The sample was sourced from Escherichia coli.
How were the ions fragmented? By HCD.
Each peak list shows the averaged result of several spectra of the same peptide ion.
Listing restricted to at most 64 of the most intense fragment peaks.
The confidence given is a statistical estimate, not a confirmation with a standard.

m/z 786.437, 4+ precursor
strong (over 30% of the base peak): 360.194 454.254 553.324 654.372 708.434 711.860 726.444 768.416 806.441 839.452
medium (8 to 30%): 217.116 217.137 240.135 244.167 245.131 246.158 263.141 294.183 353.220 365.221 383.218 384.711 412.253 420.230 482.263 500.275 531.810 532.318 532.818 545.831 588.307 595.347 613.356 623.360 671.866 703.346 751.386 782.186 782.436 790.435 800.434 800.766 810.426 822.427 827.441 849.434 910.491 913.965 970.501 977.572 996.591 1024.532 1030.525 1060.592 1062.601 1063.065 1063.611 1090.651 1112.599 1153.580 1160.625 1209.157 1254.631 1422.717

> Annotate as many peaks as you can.
y2: 246.158
y3: 383.218
y4: 454.254
y5: 553.324
y6: 654.372
y7: 768.416
y7^2: 384.711
y8: 839.452
y8^2: 420.230
y9: 910.491
y10: 1024.532
y11: 1153.580
y12: 1254.631
y14: 1422.717
y14^2: 711.860
y17^2: 913.965
y18^2: 970.501
y22^2: 1160.625
y23^2: 1209.157
y23^3: 806.441
b4: 500.275
b5: 613.356
b6: 726.444
b7^2: 412.253
b10: 1090.651
b10^2: 545.831
y7-NH3: 751.386
y8-NH3: 822.427
y14-NH3^2: 703.346
b3-H2O: 353.220
b4-H2O: 482.263
b5-H2O: 595.347
b6-H2O: 708.434
precursor-NH3^4: 782.186
internal FP-CO: 217.137
internal FP: 245.131
internal PPV: 294.183
internal PPVA: 365.221
precursor-NH3^4 isotope: 782.436

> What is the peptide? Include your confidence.
EIKELLPPVALLEKFPATENAANTVAHAR (confident)

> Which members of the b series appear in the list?
b4, b5, b6, b7 and b10.

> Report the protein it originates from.
Phospho-2-dehydro-3-deoxyheptonate aldolase, Phe-sensitive (aroG, P0AB91), residues 12 to 40.

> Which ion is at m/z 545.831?
It is b10^2 at m/z 545.831: the first 10 residues (EIKELLPPVA), charge 2+.